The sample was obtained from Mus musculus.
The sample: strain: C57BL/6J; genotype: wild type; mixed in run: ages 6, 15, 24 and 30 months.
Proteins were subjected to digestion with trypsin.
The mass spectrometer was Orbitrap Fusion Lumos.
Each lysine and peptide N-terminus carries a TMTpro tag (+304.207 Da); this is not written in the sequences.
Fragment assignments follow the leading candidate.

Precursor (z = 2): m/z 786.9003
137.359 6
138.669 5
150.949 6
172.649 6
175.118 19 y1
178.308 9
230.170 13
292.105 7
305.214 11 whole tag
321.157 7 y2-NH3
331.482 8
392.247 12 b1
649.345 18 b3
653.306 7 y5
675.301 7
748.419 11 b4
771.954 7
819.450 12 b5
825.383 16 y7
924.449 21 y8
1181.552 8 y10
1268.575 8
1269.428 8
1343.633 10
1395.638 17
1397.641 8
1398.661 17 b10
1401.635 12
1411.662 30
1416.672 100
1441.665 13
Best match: SQEVATNSNYR - 0.99
Precursor error: -0.2 ppm
Explained intensity: 36%
Cleavages seen: 6 of 10
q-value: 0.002
From protein: Nebulin (Neb, A0A571BF58)
Location: 1635-1645
Taxon: Mus musculus
Observed mass: 1571.786 Da
Residues whose order the peaks leave open: Q2-E3, N7-Y10